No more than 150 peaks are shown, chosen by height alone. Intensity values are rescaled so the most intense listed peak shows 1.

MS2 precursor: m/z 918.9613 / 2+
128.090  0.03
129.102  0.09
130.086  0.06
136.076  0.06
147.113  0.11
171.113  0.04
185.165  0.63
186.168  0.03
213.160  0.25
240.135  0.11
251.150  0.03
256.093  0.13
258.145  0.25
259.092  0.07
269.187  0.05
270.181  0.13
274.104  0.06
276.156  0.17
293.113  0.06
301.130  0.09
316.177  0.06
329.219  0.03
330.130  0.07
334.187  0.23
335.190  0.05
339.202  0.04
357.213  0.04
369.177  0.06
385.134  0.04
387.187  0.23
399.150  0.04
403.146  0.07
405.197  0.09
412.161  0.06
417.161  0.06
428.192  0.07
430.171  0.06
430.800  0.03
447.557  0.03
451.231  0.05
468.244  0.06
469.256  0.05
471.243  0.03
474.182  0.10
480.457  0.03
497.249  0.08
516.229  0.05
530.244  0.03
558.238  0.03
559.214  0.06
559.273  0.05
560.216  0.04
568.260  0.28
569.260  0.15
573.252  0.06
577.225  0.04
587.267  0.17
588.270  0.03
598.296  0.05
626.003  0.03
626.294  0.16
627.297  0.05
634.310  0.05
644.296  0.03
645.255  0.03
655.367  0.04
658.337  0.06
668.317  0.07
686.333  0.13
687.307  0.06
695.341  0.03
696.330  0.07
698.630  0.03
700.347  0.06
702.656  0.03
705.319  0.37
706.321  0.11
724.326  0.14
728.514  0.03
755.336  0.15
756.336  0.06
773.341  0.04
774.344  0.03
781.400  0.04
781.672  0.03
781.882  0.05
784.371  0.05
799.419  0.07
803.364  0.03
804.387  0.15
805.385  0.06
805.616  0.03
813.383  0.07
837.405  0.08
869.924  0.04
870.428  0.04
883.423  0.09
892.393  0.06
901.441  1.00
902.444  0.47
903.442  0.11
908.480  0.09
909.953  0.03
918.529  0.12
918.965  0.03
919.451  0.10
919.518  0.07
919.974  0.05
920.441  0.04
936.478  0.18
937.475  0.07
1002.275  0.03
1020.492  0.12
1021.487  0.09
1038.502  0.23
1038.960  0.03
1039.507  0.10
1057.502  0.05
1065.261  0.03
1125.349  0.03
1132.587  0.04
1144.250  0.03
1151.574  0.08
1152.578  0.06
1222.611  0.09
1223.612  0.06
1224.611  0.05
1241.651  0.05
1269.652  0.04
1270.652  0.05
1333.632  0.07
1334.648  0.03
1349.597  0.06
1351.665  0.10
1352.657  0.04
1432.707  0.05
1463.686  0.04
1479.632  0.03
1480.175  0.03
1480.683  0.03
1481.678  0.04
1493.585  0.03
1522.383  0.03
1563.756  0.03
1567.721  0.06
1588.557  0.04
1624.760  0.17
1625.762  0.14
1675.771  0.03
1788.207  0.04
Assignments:
147.113	y1+ +K
276.156	y2+ +E
405.197	y3+ +E
568.260	y4+ +Y
705.319	y5+ +H
804.387	y6+ +V
901.441	y7+ +P
1038.502	y8+ +H
1151.574	y9+ +L
1222.611	y10+ +A
1351.665	y11+ +E
784.371	y13++ +SQ(deam)
1624.760	y14+ +G
213.160	b2+ +VL
270.181	b3+ +G
357.213	b4+ +S
686.333	b7+ +Q(deam)EA
799.419	b8+ +L
936.478	b9+ +H
1269.652	b12+ +PVH
1432.707	b13+ +Y
129.102	y1-H2O+
130.086	y1-NH3+
258.145	y2-H2O+
387.187	y3-H2O+
687.307	y5-H2O+
883.423	y7-H2O+
1020.492	y8-H2O+
1463.686	y12-NH3+
339.202	b4-H2O+
468.244	b5-H2O+
668.317	b7-H2O+
185.165	a2+
329.219	a4+
658.337	a7+
908.480	a9+
909.953	precursor-H2O++
918.965	precursor++
171.113	int(LG)
251.150	int(LH)
256.093	int(GSQ(deam)-H2O)
259.092	int(Q(deam)E)
274.104	int(GSQ(deam))
293.113	int(YE)
301.130	int(HY)
330.130	int(Q(deam)EA)
334.187	int(HPV)
403.146	int(GSQ(deam)E)
412.161	int(HYE-H2O)
417.161	int(SQ(deam)EA)
430.171	int(HYE)
451.231	int(EALH)
471.243	int(HPVH)
497.249	int(PVHY)
559.214	int(HYEE)
626.294	int(PVHYE)
755.336	int(PVHYEE)
136.076	imm Y
186.168	a2+ isotope
335.190	int(HPV) isotope
560.216	int(HYEE) isotope
569.260	y4+ isotope
627.297	int(PVHYE) isotope
706.321	y5+ isotope
756.336	int(PVHYEE) isotope
805.385	y6+ isotope
902.444	y7+ isotope
903.442	y7+ 2nd isotope
937.475	b9+ isotope
1021.487	y8-H2O+ isotope
1039.507	y8+ isotope
1152.578	y9+ isotope
1223.612	y10+ isotope
1224.611	y10+ 2nd isotope
1270.652	b12+ isotope
1352.657	y11+ isotope
1625.762	y14+ isotope
Peptide candidates:
  VLGSQ(deam)EALHPVHYEEK - high
Elemental formula: C82H125N21O27
Share of listed intensity explained: 72%
Protein: Amine oxidase [flavin-containing] A (MAOA, P21397)
Residues the ladder does not order: V1-L2

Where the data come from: Source species: Homo sapiens. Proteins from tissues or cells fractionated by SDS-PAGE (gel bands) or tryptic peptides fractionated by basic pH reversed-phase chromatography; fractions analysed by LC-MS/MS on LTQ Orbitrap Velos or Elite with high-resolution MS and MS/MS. The sample: clinical group: histologically normal; time: fetal; material: placenta; extract: basic reversed-phase peptide fractionation; method: basic reversed-phase fractionation, LTQ Orbitrap Elite; fraction: 04. The peptides come from proteins digested with trypsin. Precursors were fragmented using HCD.